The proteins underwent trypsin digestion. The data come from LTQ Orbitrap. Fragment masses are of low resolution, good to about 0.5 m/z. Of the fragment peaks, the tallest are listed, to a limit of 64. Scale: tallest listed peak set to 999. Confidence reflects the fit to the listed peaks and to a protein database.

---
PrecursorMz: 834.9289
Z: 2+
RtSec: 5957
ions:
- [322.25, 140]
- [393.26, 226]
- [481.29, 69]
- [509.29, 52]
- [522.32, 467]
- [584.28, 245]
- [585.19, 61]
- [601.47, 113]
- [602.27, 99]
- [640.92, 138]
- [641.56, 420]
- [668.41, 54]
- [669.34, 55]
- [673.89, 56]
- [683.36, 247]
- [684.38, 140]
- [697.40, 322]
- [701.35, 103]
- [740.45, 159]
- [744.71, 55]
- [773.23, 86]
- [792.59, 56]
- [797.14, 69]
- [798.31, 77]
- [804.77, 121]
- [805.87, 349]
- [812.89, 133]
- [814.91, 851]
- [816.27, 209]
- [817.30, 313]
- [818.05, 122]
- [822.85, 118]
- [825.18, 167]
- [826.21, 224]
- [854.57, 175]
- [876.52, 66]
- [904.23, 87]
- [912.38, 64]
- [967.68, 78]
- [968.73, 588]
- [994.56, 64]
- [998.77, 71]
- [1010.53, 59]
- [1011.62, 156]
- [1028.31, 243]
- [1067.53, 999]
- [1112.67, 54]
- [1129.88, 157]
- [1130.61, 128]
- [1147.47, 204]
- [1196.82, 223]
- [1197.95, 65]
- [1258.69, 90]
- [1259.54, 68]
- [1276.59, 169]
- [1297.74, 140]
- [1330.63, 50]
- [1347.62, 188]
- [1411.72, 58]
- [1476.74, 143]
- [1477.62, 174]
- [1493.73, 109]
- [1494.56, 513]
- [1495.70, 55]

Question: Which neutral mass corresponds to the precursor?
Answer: 1667.843 Da. Working: subtract the proton mass 1.00728 from the m/z, then multiply by 2.

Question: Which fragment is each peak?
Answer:
mz,ion
641.56,y5
740.45,y6 +V
854.57,y7 +N
968.73,y8 +N
1067.53,y9 +V
1196.82,y10 +E
1297.74,y11 +T
1411.72,y12 +N
701.35,b6
1028.31,b9 +NNV
697.40,y12-H2O²⁺
584.28,b5-H2O
683.36,b6-H2O
798.31,b7-NH3
912.38,b8-NH3
1010.53,b9-H2O
1011.62,b9-NH3
826.21,prec-H2O²⁺
1197.95,y10 M+1

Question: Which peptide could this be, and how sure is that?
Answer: AWNTEVNNVLEAFR(+6.02) (0.99)